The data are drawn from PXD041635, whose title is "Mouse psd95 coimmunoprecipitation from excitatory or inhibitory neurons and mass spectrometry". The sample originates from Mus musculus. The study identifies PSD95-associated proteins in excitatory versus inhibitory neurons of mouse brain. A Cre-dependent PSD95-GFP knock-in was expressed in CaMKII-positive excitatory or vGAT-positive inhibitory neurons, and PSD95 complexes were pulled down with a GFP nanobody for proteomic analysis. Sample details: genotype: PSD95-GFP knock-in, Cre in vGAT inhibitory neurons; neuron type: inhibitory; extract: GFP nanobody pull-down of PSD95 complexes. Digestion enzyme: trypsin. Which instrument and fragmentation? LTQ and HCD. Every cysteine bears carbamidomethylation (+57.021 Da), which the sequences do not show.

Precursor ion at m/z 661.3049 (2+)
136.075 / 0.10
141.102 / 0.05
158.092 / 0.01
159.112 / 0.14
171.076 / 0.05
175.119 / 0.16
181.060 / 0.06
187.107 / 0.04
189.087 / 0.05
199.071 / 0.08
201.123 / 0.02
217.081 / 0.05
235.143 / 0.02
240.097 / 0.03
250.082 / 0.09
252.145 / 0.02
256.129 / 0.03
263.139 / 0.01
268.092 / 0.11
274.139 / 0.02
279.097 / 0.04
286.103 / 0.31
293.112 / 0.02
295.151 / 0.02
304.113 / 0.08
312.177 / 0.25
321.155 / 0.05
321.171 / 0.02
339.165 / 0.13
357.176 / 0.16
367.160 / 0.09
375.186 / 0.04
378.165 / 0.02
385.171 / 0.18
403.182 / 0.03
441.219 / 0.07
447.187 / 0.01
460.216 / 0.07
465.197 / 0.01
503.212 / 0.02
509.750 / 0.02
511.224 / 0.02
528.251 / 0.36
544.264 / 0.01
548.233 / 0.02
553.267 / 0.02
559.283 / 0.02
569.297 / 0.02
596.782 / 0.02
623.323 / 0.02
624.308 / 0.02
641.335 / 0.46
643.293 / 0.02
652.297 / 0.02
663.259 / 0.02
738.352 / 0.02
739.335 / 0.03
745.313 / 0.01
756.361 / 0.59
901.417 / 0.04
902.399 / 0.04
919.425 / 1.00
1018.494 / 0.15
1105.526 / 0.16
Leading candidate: ESSVYDISEHR, probability 99%
Modifications: none; Matched intensity: 84%; Bonds covered: 10 of 10; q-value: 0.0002; Protein: Glutamate receptor ionotropic, NMDA 2B (Grin2b, Q01097); Residues: 928-938; Neutral mass: 1320.595 Da
Assignments: 175.12: y1 +R, 312.18: y2 +H, 441.22: y3 +E, 528.25: y4 +S, 641.34: y5 +I, 321.17: y5(2+), 756.36: y6 +D, 919.43: y7 +Y, 460.22: y7(2+), 1018.49: y8 +V, 509.75: y8(2+), 1105.53: y9 +S, 553.27: y9(2+), 596.78: y10(2+) +S, 217.08: b2 +ES, 304.11: b3 +S, 403.18: b4 +V, 158.09: y1-17, 295.15: y2-17, 511.22: y4-17, 623.32: y5-18, 624.31: y5-17, 738.35: y6-18, 739.34: y6-17, 901.42: y7-18, 902.40: y7-17, 544.26: y9-18(2+), 199.07: b2-18, 286.10: b3-18, 385.17: b4-18, 548.23: b5-18, 663.26: b6-18, 189.09: a2, 375.19: a4, 652.30: precursor-18(2+), 159.11: SV-28 internal, 187.11: SV internal, 201.12: IS internal, 235.14: VY-28 internal, 256.13: SSV-18 internal, 263.14: VY internal, 274.14: SSV internal, 279.10: YD internal, 378.17: VYD internal, 465.20: SVYD internal, 136.08: Y immonium